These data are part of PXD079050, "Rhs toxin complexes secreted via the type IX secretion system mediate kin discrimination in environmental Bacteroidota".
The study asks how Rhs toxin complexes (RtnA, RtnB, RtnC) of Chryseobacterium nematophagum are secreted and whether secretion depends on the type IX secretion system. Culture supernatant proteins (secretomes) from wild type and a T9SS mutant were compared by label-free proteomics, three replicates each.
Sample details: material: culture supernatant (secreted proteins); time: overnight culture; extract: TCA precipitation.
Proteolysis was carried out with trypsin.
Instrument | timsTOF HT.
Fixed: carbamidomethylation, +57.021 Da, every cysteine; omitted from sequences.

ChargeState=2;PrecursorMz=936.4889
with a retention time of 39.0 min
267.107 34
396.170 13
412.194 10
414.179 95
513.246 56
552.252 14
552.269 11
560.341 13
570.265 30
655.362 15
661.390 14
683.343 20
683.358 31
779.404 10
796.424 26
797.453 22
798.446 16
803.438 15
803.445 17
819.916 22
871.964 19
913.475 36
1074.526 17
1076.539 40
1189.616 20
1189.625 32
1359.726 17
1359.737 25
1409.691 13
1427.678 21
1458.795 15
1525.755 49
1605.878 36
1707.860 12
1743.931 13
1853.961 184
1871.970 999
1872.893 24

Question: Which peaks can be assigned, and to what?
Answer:
560.34: y5
661.39: y6
798.45: y7
913.48: y8
1076.54: y9
1189.63: y10
1359.73: y12
1458.80: y13
1605.88: y14
803.44: y14++
871.96: y15++
267.11: b2
414.18: b3
513.25: b4
570.27: b5
683.36: b6
796.42: b7
1074.53: b9
1525.76: b13
819.92: b14++
396.17: b3-H2O
552.25: b5-H2O
1707.86: b15-H2O
1871.97: precursor

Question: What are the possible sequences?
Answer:
  EHFVGILYDHTNVLSK	99%

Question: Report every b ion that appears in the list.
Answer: b2, b3, b4, b5, b6, b7, b9, b13 and b14.

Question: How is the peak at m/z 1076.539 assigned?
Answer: Peak at m/z 1076.539, assigned y9: the last 9 residues (YDHTNVLSK), charge 1+.

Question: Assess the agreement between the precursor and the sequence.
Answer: Calculated m/z 936.4862 implies an error of +2.9 ppm.